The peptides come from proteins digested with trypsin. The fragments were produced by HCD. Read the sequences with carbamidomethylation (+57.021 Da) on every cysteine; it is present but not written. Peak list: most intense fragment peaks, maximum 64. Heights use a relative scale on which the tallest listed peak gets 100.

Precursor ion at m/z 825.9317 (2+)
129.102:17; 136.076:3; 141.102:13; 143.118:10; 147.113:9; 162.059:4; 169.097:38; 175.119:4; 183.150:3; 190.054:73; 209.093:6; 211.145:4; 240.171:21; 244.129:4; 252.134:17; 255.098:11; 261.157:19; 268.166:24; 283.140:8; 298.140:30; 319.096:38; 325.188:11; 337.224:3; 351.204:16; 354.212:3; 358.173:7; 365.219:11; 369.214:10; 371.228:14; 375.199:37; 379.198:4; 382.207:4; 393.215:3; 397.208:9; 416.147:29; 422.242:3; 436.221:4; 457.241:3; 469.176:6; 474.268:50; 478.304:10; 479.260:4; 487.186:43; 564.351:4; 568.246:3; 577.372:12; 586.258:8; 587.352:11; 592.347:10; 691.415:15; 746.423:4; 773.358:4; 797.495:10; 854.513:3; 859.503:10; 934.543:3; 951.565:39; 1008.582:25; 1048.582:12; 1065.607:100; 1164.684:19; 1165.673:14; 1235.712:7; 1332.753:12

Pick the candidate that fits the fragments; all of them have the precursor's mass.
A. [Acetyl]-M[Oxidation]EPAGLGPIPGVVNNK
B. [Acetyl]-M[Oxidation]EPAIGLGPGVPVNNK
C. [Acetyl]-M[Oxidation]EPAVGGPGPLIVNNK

[Acetyl]-M[Oxidation]EPAVGGPGPLIVNNK, option C. Matching the b and y ions to the spectrum gives 11 for A, 11 for B and 18 for C.

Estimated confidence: near certain
Matched peaks:
ion	m/z
y(1)	147.113
y(2)	261.157
y(3)	375.199
y(4)	474.268
y(5)	587.352
y(7)	797.495
y(8)	854.513
y(9)	951.565
y(10)	1008.582
y(11)	1065.607
y(12)	1164.684
y(13)	1235.712
y(14)	1332.753
b(1)	190.054
b(2)	319.096
b(3)	416.147
b(4)	487.186
b(5)	586.258
y(1)-H2O	129.102
y(2)-NH3	244.129
y(3)-NH3	358.173
y(4)-NH3	457.241
y(9)-NH3	934.543
y(11)-NH3	1048.582
b(2)-CH4SO	255.098
b(4)-H2O	469.176
b(5)-H2O	568.246
a(1)	162.059
PA-CO internal	141.102
PA internal	169.097
PL-CO internal	183.150
PL internal	211.145
PGP internal	252.134
PAV internal	268.166
EPA internal	298.140
PAVG internal	325.188
PGPL internal	365.219
PAVGG internal	382.207
EPAV internal	397.208
PGPLI internal	478.304
PAVGGP internal	479.260
PGPLIV internal	577.372